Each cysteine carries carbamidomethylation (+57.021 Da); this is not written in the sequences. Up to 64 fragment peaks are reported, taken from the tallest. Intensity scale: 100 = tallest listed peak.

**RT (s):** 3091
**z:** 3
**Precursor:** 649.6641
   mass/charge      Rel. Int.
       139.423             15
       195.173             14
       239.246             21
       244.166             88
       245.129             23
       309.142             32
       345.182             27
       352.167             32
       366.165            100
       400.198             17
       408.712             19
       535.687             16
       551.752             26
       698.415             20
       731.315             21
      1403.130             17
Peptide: HLDHNNLEEFPFPLPK
P(correct): 0.90
Mods: none; Calculated monoisotopic mass: 1945.9686 Da; Precursor mass error: +0.9 ppm; Matched intensity: 63%; Bonds covered: 5 of 15; Protein match: Osteomodulin (Omd, Q9Z1S7); Position in protein: 147-162; Measured neutral mass: 1945.970 Da; Order not fixed by the main ion series: H1-N5, L7-E9, P11-L14, P15-K16
What each peak is: 244.166 y(2), 245.129 int(FP), 309.142 b(5)^2, 366.165 b(6)^2, 551.752 b(9)^2, 698.415 y(6), 731.315 b(6)

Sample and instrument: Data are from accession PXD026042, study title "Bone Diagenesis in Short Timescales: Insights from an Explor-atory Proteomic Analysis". Source organism: Rattus rattus. Sample details: material: limb bone; extract: acid-insoluble guanidine hydrochloride extract. The digesting enzyme was trypsin. Mass spectrometer: Q Exactive HF.